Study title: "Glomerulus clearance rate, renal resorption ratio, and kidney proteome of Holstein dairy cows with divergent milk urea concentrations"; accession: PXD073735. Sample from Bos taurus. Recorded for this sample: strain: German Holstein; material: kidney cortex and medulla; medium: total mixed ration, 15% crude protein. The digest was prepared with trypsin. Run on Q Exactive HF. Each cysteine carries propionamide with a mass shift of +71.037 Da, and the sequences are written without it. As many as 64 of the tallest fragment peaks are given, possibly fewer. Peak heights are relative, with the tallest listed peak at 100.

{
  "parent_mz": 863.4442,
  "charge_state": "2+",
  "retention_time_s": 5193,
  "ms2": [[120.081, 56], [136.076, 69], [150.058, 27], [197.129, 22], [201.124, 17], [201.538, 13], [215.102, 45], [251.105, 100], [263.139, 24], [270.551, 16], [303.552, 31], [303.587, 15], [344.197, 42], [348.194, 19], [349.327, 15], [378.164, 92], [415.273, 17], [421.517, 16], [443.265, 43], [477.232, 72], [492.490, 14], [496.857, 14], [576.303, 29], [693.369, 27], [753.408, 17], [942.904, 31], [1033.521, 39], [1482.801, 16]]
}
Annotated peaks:
150.058	y1+
251.105	y2+
693.369	y6+
215.102	b2+
378.164	b3+
477.232	b4+
576.303	b5+
1033.521	b9+
197.129	internal-PV
201.124	internal-VT
263.139	internal-VY
344.197	internal-PVF
348.194	internal-FVT
443.265	internal-PVFV
120.081	immonium F
136.076	immonium Y
ID: DVYVVTDQIPVFVTM (99%)
Modifications: none
Calculated mass: 1724.8695 Da
Mass error: +2.5 ppm
Backbone bonds with an ion: 7 of 14
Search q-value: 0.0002
Species: Bos taurus
Observed mass: 1724.874 Da